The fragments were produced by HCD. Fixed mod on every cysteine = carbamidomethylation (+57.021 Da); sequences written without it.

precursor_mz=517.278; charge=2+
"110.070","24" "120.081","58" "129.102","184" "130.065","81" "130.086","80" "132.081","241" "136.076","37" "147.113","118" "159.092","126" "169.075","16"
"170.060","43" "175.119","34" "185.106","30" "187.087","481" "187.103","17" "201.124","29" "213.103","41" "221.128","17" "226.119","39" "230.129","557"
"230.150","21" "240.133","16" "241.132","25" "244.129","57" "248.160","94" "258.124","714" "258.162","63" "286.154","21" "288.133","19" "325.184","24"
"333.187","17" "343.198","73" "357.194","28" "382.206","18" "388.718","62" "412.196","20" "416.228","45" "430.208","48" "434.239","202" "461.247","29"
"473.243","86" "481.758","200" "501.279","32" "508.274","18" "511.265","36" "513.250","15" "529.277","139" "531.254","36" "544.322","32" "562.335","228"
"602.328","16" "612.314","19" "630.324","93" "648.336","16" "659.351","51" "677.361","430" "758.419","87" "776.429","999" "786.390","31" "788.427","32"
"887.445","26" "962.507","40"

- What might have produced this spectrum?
  AWVDKWTK
Assignment confidence: confident

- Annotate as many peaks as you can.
  147.113: y1
248.160: y2
434.239: y3
562.335: y4
677.361: y5
776.429: y6
388.718: y6(2+)
962.507: y7
481.758: y7(2+)
258.124: b2
357.194: b3
786.390: b6
887.445: b7
129.102: y1-H2O
130.086: y1-NH3
230.150: y2-H2O
416.228: y3-H2O
544.322: y4-H2O
659.351: y5-H2O
758.419: y6-H2O
473.243: y7-NH3(2+)
230.129: a2
508.274: prec-H2O(2+)
244.129: int. DK
258.162: int. WV-CO
286.154: int. WV
288.133: int. WT
343.198: int. VDK
430.208: int. DKW
529.277: int. WVDK
531.254: int. DKWT
159.092: immonium W

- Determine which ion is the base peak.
  Peak at m/z 776.429, assigned y6: the last 6 residues (VDKWTK), charge 1+.

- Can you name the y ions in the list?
  y1, y2, y3, y4, y5, y6 and y7.